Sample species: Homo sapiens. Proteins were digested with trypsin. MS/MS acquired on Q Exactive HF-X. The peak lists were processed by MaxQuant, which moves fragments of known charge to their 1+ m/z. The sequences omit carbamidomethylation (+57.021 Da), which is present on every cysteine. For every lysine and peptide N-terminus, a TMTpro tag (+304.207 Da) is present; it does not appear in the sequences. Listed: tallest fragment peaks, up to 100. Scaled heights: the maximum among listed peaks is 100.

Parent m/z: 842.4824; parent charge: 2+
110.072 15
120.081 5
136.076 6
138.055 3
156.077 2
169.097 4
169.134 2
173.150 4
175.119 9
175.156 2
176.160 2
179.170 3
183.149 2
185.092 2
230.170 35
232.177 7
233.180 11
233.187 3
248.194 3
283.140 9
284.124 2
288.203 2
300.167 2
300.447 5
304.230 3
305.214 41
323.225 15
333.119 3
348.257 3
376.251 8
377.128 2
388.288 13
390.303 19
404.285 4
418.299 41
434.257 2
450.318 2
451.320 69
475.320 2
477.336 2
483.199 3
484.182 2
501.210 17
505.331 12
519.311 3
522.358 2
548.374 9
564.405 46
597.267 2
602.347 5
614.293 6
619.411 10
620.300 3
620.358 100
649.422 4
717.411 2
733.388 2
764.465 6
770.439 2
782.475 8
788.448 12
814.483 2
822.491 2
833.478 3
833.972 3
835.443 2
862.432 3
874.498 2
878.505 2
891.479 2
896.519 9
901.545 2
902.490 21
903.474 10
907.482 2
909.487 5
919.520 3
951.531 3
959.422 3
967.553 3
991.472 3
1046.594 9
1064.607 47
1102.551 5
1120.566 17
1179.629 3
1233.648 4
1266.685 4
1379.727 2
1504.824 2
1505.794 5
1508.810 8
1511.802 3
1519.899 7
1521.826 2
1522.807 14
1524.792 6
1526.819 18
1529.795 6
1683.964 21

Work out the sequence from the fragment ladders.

The neutral mass is 1682.950 Da for the 2+ precursor at m/z 842.4824.

y ions: C-terminus first, starting mass water plus a proton (19.018):
y1 451.320: +432.302 = K(+304.21)
y2 564.405: +113.085 = L/I
y? 782.475: +218.070 = a gap, perhaps A + M(+15.99), or M + S
y? 896.519: +114.044 = N
y? 967.553: +71.034 = A
y? 1064.607: +97.054 = P
y? 1179.629: +115.022 = D
Step from the final y ion to the whole peptide (MH+): 504.33 = a gap, perhaps L/I + S, or T + V, after taking off the terminal +304.21

b series, reading in from the N-terminus, initial value a proton (1.007):
b1 418.299: +417.292 = L/I with the terminal +304.21
b2 505.331: +87.032 = S
b3 620.358: +115.027 = D
b4 717.411: +97.053 = P
b5 788.448: +71.037 = A
b6 902.490: +114.042 = N
b? 1120.566: +218.076 = a gap, perhaps A + M(+15.99), or M + S
b? 1233.648: +113.082 = L/I
From the last b ion up to MH+ less water: 432.30 = K(+304.21)

These singly charged ions give only part of the sequence: LSDPAN[218.076]LK. Any L could be I.

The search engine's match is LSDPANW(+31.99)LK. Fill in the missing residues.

218.076: W(+31.99), 218.069 by calculation
Whole peptide: calculated 1682.949 Da, measured 1682.950.

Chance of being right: 90%
Interpreted peaks:
| m/z | ion |
|---|---|
| 620.358 | b3 |
| 451.320 | y1 |
| 1064.607 | y6 |
| 564.405 | y2 |
| 305.214 | tag ion |
| 418.299 | b1 |
| 1683.964 | p |
| 902.490 | b6 |
| 390.303 | a1 |
| 501.210 | int. PANW(+31.99) |
| 1120.566 | b7 |
| 505.331 | b2 |
| 788.448 | b5 |
| 896.519 | y4 |
| 283.140 | int. PAN |
| 782.475 | y3 |
| 764.465 | y3-18 |
| 614.293 | int. PANW(+31.99)L |
| 602.347 | b3-18 |
| 1102.551 | b7-18 |
| 1233.648 | b8 |
| 169.097 | int. PA |
| 333.119 | int. NW(+31.99) |
| 833.972 | p-17^2 |
| 1179.629 | y7 |
| 967.553 | y5 |
| 833.478 | p-18^2 |
| 878.505 | y4-18 |
| 874.498 | a6 |
| 717.411 | b4 |
| 770.439 | b5-18 |
| 284.124 | int. DPA |
| 477.336 | a2 |